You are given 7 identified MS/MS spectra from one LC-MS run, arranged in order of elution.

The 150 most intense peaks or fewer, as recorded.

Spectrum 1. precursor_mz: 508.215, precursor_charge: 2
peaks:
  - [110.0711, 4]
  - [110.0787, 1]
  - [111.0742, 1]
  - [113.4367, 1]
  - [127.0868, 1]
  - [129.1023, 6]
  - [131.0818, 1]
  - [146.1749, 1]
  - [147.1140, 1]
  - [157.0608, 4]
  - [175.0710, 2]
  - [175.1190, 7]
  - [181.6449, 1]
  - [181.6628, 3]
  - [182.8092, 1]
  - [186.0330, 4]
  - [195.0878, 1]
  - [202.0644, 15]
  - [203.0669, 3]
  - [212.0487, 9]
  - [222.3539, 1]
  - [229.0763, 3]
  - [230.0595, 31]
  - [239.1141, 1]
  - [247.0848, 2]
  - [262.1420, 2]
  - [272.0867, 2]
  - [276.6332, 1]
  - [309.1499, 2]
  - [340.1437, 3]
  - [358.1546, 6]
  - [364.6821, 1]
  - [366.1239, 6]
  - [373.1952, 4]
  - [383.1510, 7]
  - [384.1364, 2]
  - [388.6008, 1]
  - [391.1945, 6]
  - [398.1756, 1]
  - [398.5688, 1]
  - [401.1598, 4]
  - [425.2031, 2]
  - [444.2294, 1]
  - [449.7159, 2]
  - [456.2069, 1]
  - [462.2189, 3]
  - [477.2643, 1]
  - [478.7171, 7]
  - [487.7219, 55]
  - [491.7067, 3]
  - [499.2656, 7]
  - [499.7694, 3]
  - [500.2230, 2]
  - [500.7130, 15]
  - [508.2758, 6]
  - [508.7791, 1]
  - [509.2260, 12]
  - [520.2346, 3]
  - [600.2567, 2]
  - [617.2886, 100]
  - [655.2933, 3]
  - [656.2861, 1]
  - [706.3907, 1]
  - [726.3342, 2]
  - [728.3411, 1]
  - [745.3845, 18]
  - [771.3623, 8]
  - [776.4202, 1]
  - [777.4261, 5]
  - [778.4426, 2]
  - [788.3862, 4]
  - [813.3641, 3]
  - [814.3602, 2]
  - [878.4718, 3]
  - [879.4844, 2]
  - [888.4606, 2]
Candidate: SDSATEYDK [0.90]
PTMs: none; Explained intensity: 6%; Bonds covered: 6 of 8; Protein: Probable aldehyde dehydrogenase (Rv0223c, I6X8S7); Taxon: Mycobacterium tuberculosis; Neutral mass: 1014.415 Da; Stretches of unproven order: S1-D2, T5-E6
Ion assignments:
129.1023 y1-H2O
147.1140 y1
175.0710 a2
262.1420 y2
272.0867 b3-H2O
398.1756 y7-H2O++
425.2031 y3
655.2933 y5
726.3342 y6
813.3641 y7
814.3602 y7 M+1

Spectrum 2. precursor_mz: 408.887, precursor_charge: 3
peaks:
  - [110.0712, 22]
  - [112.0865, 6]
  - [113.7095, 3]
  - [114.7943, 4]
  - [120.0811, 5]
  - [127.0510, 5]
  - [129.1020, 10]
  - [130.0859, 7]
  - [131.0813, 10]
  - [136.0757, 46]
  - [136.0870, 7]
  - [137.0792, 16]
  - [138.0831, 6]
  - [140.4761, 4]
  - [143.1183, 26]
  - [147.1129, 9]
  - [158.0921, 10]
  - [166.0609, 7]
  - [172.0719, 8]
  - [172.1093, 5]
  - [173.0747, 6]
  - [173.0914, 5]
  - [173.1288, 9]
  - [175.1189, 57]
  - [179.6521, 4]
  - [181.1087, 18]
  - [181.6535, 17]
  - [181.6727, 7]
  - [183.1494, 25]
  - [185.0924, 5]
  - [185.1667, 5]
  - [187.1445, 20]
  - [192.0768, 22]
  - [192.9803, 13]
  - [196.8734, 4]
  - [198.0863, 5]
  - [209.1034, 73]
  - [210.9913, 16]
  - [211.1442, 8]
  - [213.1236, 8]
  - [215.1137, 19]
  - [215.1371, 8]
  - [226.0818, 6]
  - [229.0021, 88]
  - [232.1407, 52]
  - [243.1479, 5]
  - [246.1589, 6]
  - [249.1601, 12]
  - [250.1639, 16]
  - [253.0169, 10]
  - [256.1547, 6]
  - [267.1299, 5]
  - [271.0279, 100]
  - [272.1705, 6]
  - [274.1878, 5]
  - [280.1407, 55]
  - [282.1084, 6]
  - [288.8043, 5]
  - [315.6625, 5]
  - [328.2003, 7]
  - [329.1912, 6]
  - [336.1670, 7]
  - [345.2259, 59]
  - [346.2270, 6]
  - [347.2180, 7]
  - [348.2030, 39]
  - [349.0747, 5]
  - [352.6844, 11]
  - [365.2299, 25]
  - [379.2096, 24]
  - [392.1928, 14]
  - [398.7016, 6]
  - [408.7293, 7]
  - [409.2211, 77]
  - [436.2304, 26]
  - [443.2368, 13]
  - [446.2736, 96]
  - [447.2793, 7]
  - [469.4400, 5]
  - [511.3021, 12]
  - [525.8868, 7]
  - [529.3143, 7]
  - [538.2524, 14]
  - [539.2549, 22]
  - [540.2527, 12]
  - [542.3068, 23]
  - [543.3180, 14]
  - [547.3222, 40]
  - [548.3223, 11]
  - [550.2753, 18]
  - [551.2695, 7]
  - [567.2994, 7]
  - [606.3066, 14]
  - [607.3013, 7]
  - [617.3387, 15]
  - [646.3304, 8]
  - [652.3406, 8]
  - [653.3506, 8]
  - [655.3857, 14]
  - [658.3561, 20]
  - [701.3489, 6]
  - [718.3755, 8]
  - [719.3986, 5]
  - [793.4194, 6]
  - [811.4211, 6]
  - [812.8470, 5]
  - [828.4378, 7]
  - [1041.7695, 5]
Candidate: AHAVGNQTTIGR [0.99]
PTMs: none; Explained intensity: 37%; Bonds covered: 10 of 11; Protein: Manganese-exporting P-type ATPase (ctpC, P9WPT5); Taxon: Mycobacterium tuberculosis; Neutral mass: 1223.639 Da; Stretches of unproven order: A1-H2
Ion assignments:
110.0712 Imm-H
112.0865 Imm-R-NH3
158.0921 y1-NH3
175.1189 y1
181.1087 a2
209.1034 b2
215.1137 y2-NH3
232.1407 y2
267.1299 b6-NH3++
280.1407 b3
328.2003 y3-NH3
329.1912 y6-H2O++
345.2259 y3
346.2270 y3 M+1
379.2096 b4
436.2304 b5
446.2736 y4
447.2793 y4 M+1
529.3143 y5-H2O
547.3222 y5
548.3223 y5 M+1
550.2753 b6
658.3561 y6-NH3
828.4378 y8-H2O

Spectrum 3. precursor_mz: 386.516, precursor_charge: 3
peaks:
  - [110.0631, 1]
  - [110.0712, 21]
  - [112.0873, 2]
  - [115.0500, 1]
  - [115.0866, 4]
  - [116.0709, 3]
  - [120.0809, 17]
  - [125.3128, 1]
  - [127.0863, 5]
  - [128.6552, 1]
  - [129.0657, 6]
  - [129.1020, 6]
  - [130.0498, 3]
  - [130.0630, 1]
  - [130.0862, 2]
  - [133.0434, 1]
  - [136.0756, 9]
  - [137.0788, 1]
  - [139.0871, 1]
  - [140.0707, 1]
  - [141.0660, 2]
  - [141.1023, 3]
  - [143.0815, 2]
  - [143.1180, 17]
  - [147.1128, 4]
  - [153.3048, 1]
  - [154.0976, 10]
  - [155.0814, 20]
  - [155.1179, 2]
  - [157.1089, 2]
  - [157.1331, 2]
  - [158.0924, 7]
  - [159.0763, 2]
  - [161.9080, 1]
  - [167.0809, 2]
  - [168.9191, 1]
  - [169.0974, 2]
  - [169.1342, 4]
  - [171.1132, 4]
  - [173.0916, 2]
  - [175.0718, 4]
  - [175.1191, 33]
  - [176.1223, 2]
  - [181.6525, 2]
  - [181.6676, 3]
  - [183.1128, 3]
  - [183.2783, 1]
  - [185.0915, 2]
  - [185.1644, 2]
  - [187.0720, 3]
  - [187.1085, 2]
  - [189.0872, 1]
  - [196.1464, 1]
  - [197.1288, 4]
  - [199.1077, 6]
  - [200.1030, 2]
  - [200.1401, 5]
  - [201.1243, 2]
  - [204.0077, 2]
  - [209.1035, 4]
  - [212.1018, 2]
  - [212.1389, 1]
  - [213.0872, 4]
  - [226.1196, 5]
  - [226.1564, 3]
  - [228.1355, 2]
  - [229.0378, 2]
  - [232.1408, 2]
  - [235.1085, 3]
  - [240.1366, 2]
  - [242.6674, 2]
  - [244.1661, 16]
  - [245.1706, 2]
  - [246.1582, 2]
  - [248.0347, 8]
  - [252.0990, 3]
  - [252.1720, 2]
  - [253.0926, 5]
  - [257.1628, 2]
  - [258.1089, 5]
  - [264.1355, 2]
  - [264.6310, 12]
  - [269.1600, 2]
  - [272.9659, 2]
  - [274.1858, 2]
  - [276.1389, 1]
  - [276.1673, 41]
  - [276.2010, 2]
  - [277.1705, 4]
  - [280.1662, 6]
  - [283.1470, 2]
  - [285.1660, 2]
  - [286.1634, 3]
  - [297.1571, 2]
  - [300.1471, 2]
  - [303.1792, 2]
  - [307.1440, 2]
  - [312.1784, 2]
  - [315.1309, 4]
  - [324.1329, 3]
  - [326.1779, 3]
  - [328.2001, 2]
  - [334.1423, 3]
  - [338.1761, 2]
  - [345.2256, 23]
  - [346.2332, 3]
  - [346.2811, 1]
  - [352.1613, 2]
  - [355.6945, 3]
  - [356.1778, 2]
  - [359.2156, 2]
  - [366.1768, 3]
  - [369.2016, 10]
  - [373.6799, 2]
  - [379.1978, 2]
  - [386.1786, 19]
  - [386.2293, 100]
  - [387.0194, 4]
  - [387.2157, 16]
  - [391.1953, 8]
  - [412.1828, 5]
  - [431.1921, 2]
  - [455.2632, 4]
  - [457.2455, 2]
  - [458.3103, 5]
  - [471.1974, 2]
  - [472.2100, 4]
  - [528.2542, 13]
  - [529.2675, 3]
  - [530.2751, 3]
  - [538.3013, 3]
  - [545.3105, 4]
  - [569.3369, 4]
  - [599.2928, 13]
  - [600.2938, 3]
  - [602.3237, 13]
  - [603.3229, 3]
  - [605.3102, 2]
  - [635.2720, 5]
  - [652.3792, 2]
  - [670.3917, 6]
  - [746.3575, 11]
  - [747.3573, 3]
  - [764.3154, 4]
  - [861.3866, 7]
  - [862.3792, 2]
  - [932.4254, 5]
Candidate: PGAADFAHDTR [0.90]
PTMs: none; Explained intensity: 38%; Bonds covered: 9 of 10; Neutral mass: 1156.526 Da; Stretches of unproven order: P1-G2
Ion assignments:
110.0712 Imm-H
112.0873 Imm-R-NH3
115.0866 internal-AA-CO
120.0809 Imm-F
127.0863 a2
129.0657 internal-GA
143.0815 internal-AA
155.0814 b2
157.1089 y1-H2O
158.0924 y1-NH3
159.0763 internal-AD-CO
175.1191 y1
176.1223 y1 M+1
187.0720 internal-AD
200.1030 internal-GAA
209.1035 internal-AH
226.1196 b3
253.0926 internal-HD
258.1089 internal-AAD
264.6310 y4++
269.1600 a4
276.1673 y2
277.1705 y2 M+1
297.1571 b4
300.1471 y5++
315.1309 internal-GAAD
324.1329 internal-AHD
334.1423 internal-ADF
373.6799 y6++
391.1953 y3
412.1828 b5
431.1921 y7++
471.1974 internal-DFAH
528.2542 y4
599.2928 y5
600.2938 y5 M+1
746.3575 y6
747.3573 y6 M+1
861.3866 y7
932.4254 y8

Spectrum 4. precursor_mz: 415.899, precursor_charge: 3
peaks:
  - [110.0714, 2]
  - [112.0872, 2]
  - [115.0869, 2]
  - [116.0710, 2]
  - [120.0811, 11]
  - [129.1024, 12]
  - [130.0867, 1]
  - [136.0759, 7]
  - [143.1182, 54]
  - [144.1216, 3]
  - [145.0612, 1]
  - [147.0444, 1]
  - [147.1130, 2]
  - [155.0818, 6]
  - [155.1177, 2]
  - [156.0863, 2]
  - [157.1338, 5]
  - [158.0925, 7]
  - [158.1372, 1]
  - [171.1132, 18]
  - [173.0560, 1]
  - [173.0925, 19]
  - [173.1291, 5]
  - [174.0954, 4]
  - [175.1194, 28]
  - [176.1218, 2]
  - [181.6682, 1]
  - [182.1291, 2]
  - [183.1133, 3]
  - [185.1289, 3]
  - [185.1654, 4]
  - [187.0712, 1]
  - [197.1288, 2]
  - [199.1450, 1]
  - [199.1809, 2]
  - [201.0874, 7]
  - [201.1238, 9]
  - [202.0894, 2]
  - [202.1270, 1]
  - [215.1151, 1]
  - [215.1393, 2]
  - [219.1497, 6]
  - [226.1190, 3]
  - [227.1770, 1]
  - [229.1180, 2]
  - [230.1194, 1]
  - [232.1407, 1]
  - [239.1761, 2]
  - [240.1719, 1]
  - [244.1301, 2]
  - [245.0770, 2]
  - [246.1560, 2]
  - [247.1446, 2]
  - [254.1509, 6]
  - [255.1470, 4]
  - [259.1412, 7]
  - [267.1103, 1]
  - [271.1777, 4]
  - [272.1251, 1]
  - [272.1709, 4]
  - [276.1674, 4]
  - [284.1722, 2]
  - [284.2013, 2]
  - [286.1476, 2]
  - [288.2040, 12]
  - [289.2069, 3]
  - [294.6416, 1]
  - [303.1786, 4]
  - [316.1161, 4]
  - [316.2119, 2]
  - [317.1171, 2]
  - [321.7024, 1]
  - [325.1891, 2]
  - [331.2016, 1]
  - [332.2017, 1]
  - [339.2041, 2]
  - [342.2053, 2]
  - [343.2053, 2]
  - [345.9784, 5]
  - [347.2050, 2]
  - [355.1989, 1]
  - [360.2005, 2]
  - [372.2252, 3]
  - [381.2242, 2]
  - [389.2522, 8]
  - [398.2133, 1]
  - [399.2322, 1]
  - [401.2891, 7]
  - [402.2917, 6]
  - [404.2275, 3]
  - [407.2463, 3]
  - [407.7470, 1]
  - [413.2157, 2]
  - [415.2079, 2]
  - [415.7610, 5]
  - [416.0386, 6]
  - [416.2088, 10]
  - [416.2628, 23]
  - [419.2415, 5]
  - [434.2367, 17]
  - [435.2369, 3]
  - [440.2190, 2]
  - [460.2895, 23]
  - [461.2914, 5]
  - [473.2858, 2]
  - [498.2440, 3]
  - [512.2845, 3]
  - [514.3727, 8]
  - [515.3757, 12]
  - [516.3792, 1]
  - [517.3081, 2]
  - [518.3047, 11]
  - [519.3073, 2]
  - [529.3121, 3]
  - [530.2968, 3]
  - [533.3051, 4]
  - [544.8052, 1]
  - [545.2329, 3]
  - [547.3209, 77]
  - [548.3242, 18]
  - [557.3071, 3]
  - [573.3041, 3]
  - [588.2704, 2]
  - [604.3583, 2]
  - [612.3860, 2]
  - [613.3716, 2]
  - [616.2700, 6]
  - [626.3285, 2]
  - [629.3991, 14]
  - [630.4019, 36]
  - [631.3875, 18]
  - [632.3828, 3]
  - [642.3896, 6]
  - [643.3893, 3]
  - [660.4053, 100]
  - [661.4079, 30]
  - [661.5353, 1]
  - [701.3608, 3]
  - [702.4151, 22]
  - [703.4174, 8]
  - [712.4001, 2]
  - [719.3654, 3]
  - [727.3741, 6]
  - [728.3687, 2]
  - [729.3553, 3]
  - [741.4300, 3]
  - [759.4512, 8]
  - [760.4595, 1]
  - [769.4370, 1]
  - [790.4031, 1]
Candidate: LAATVADAVSTAR [0.90]
PTMs: none; Explained intensity: 9%; Bonds covered: 8 of 12; Protein: Phosphoglucosamine mutase (glmM, P9WN41); Taxon: Mycobacterium tuberculosis; Neutral mass: 1244.675 Da; Stretches of unproven order: L1-A2, A3-V5, D7-A8
Ion assignments:
112.0872 Imm-R-NH3
157.1338 a2
158.0925 y1-NH3
158.1372 a2 M+1
175.1194 y1
176.1218 y1 M+1
185.1289 b2
246.1560 y2
339.2041 b4-H2O
347.2050 y3
434.2367 y4
435.2369 y4 M+1
533.3051 y5
701.3608 y7-H2O
719.3654 y7
790.4031 y8
Likely interfering peptide: AEDLLIR, 2+, precursor 415.24. Ions: b2 201.0874, y2 288.2040, b3 316.1161, y3 401.2891, y4 514.3727, y5 629.3991

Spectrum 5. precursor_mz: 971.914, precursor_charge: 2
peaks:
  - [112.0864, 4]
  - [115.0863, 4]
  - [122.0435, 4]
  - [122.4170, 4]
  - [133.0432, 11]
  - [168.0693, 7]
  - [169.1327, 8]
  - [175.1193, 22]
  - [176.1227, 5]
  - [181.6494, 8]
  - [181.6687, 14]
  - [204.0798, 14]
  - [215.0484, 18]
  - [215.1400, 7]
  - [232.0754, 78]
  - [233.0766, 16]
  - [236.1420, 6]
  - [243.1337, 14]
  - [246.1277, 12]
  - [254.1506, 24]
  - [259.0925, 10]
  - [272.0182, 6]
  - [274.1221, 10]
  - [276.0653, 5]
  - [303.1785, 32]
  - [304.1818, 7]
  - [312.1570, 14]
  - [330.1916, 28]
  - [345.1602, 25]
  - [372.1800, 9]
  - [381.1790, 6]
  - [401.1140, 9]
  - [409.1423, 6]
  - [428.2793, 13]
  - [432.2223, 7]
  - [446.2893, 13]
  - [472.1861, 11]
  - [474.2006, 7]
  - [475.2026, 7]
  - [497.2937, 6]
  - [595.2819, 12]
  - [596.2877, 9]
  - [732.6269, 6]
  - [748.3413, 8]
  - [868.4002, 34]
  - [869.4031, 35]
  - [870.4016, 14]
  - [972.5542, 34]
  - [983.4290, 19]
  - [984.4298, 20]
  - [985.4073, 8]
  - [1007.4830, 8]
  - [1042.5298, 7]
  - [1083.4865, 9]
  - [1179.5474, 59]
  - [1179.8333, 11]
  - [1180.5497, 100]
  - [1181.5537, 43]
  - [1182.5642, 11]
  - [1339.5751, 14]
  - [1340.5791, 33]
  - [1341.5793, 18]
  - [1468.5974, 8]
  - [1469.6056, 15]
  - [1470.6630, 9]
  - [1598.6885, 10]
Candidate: AC[Carbamidomethyl]IEEC[Carbamidomethyl]PVDC[Carbamidomethyl]IYEGAR as its M+1 isotope [0.90]
PTMs: carbamidomethylation on C2, carbamidomethylation on C6 and carbamidomethylation on C10; Explained intensity: 64%; Bonds covered: 11 of 15; Neutral mass: 1941.813 Da (M+1 peak); Stretches of unproven order: A1-C2, P7-V8, C10-I11, G14-A15
Ion assignments:
112.0864 Imm-R-NH3
133.0432 Imm-C(cam)
175.1193 y1
176.1227 y1 M+1
204.0798 a2
232.0754 b2
233.0766 b2 M+1
303.1785 y3
304.1818 y3 M+1
312.1570 internal-PVD
345.1602 b3
372.1800 internal-IEE
432.2223 y4
472.1861 internal-C[Carbamidomethyl]PVD
474.2006 b4
595.2819 y5
596.2877 y5 M+1
868.4002 y7
869.4031 y7 M+1
870.4016 y7 M+2
983.4290 y8
984.4298 y8 M+1
1179.5474 y10
1180.5497 y10 M+1
1181.5537 y10 M+2
1182.5642 y10 M+3
1339.5751 y11
1340.5791 y11 M+1
1341.5793 y11 M+2

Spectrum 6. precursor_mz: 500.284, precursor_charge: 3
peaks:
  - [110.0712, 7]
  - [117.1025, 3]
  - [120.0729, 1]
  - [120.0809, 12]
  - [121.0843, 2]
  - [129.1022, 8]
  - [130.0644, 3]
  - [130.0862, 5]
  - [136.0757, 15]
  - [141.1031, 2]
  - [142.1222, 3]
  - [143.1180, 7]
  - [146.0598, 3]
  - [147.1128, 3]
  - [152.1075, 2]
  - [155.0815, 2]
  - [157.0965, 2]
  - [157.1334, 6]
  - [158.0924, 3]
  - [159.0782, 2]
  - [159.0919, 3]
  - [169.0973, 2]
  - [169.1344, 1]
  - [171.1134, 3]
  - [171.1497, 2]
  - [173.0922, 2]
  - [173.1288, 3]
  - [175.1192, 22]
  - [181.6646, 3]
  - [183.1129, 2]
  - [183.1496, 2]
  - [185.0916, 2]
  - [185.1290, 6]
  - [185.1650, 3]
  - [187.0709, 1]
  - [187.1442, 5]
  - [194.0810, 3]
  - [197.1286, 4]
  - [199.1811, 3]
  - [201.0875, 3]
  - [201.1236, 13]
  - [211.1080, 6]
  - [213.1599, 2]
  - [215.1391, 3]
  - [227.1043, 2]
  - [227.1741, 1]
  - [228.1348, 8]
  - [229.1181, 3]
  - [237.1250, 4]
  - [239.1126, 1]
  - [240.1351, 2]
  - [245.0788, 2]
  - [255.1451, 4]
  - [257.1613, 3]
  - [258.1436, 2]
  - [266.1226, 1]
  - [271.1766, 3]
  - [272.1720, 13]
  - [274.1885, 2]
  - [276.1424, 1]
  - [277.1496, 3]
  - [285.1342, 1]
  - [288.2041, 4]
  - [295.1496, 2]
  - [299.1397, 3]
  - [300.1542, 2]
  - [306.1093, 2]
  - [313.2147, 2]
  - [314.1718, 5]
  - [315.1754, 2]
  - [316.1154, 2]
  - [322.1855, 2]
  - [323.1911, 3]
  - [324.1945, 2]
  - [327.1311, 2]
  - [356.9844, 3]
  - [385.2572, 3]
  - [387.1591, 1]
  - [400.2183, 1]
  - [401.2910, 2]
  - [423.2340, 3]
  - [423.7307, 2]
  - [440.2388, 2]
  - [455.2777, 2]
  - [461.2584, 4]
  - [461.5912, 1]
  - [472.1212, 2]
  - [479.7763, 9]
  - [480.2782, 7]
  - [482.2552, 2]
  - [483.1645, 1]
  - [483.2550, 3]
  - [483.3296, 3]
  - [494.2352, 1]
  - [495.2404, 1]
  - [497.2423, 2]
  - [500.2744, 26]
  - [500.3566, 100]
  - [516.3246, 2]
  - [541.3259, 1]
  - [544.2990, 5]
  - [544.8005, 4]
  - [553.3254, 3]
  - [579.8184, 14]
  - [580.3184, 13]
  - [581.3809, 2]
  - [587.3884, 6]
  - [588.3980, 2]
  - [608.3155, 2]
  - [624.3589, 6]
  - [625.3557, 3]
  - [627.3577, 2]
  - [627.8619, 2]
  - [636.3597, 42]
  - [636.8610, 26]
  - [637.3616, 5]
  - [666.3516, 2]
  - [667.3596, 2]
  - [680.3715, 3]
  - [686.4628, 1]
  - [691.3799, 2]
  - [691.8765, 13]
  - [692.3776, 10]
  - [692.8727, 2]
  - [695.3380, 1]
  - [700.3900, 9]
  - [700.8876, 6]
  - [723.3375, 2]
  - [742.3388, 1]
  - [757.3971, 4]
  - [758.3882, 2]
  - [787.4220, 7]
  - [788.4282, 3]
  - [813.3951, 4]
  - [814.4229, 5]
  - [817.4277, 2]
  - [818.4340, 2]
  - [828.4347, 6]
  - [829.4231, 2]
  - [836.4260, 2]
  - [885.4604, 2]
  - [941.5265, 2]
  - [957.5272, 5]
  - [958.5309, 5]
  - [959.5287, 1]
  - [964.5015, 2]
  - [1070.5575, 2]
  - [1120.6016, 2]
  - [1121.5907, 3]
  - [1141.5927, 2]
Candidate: VQLAELASELNRR [0.99]
PTMs: none; Explained intensity: 32%; Bonds covered: 7 of 12; Protein: Bifunctional protein GlmU (glmU, P9WMN3); Taxon: Mycobacterium tuberculosis; Neutral mass: 1497.830 Da; Stretches of unproven order: A7-R12
Ion assignments:
158.0924 y1-NH3
175.1192 y1
211.1080 b2-NH3
228.1348 b2
314.1718 internal-LAE
315.1754 internal-LAE M+1
423.2340 y7++
479.7763 y8++
480.2782 y8++ M+1
541.3259 y4-NH3
544.2990 y9++
544.8005 y9++ M+1
579.8184 y10++
580.3184 y10++ M+1
627.3577 y11-H2O++
627.8619 y11-H2O++ M+1
636.3597 y11++
636.8610 y11++ M+1
637.3616 y11++ M+2
691.3799 y12-H2O++
691.8765 y12-NH3++
692.3776 y12-NH3++ M+1
700.3900 y12++
700.8876 y12++ M+1
757.3971 y6-NH3
828.4347 y7-NH3
941.5265 y8-NH3
1070.5575 y9-NH3
1141.5927 y10-NH3

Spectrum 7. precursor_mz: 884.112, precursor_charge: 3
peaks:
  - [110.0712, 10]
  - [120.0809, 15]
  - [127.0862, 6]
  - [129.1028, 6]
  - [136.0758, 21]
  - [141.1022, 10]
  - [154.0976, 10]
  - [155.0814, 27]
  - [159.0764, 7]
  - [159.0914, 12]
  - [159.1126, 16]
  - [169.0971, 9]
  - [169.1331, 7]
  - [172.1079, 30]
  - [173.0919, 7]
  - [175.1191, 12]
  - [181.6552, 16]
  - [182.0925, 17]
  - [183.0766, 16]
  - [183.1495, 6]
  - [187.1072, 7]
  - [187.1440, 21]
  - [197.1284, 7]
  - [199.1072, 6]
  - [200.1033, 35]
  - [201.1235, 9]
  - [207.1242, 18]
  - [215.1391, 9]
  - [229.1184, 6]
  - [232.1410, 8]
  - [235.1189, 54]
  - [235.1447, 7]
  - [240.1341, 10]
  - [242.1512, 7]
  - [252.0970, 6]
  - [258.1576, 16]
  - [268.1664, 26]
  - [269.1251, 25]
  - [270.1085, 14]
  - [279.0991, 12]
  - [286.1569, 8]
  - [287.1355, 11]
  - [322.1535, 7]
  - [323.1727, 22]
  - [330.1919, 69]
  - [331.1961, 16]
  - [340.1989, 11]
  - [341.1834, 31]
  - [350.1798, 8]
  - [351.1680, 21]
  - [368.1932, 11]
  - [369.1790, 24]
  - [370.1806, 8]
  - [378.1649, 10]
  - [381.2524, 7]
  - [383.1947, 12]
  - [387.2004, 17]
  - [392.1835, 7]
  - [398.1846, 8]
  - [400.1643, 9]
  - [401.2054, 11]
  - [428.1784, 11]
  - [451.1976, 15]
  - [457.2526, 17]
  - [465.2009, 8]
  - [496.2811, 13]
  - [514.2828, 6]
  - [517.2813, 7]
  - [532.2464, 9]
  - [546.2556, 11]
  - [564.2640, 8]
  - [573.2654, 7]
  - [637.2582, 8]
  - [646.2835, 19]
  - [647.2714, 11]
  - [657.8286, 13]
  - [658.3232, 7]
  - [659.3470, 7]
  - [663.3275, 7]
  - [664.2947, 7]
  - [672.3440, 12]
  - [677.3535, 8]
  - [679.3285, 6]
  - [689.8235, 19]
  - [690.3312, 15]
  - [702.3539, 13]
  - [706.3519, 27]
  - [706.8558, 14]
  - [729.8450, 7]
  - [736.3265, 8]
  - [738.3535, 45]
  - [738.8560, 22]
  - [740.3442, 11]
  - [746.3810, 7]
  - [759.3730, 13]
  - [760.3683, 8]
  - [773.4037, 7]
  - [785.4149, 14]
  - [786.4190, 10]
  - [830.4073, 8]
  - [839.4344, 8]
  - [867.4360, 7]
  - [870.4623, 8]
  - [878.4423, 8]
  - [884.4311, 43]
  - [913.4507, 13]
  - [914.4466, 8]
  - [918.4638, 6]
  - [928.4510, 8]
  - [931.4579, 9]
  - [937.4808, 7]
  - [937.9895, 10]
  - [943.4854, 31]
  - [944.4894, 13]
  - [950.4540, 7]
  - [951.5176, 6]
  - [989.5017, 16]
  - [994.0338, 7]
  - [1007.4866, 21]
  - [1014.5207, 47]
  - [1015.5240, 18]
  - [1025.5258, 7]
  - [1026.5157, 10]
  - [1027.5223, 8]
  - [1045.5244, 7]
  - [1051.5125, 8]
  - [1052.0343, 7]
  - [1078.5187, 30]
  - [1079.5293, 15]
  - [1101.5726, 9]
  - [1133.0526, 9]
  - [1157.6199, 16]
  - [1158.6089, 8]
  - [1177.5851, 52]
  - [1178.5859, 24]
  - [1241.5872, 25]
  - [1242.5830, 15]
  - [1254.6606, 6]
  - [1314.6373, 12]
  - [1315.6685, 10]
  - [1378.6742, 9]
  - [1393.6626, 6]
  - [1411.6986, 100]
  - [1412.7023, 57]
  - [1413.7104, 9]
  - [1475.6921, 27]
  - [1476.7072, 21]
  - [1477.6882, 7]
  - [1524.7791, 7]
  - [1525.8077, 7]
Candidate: QASVYDIATLLPHYAGTLVADEM[Oxidation]R [0.99]
PTMs: oxidation on M23; Explained intensity: 56%; Bonds covered: 16 of 23; Protein: Phosphoglycerate kinase (pgk, P9WID1); Taxon: Mycobacterium tuberculosis; Neutral mass: 2649.314 Da; Stretches of unproven order: Q1-A2, Y5-D6, A8-L11, T17-L18, A20-D21
Ion assignments:
110.0712 Imm-H
136.0758 Imm-Y
172.1079 a2
175.1191 y1
182.0925 b2-H2O
183.0766 b2-NH3
200.1033 b2
258.1576 y2-CH4SO
269.1251 b3-H2O
270.1085 b3-NH3
287.1355 b3
322.1535 y2
368.1932 b4-H2O
369.1790 b4-NH3
370.1806 b4-NH3 M+1
378.1649 internal-VYD
387.2004 y3-CH4SO
392.1835 internal-YDI
398.1846 internal-PHY
401.2054 internal-DIAT
451.1976 y3
465.2009 internal-SVYD
532.2464 b5-NH3
573.2654 y5-CH4SO
637.2582 y5
646.2835 b6-H2O
647.2714 b6-NH3
657.8286 y12-CH4SO++
664.2947 b6
689.8235 y12++
690.3312 y12++ M+1
706.3519 y13-CH4SO++
706.8558 y13-CH4SO++ M+1
729.8450 y13-NH3++
736.3265 y6
738.3535 y13++
738.8560 y13++ M+1
759.3730 b7-H2O
785.4149 y7-CH4SO
786.4190 y7-CH4SO M+1
830.4073 b8-H2O
878.4423 precursor-NH3+++
931.4579 b9-H2O
937.4808 y17++
937.9895 y17++ M+1
943.4854 y9-CH4SO
944.4894 y9-CH4SO M+1
950.4540 y8
994.0338 y18++
1007.4866 y9
1014.5207 y10-CH4SO
1015.5240 y10-CH4SO M+1
1045.5244 b10-NH3
1078.5187 y10
1079.5293 y10 M+1
1133.0526 y20++
1157.6199 b11-H2O
1158.6089 b11-NH3
1177.5851 y11-CH4SO
1178.5859 y11-CH4SO M+1
1241.5872 y11
1242.5830 y11 M+1
1254.6606 b12-H2O
1314.6373 y12-CH4SO
1411.6986 y13-CH4SO
1412.7023 y13-CH4SO M+1
1413.7104 y13-CH4SO M+2
1475.6921 y13
1476.7072 y13 M+1
1524.7791 y14-CH4SO

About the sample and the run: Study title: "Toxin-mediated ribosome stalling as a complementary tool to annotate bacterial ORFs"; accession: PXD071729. The origin of the sample is Mycobacterium tuberculosis H37Rv. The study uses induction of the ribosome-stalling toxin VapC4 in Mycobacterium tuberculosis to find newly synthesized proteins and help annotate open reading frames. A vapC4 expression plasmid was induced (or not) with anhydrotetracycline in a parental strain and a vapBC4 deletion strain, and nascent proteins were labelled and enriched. Proteins were subjected to digestion with trypsin. MS used: Orbitrap Eclipse.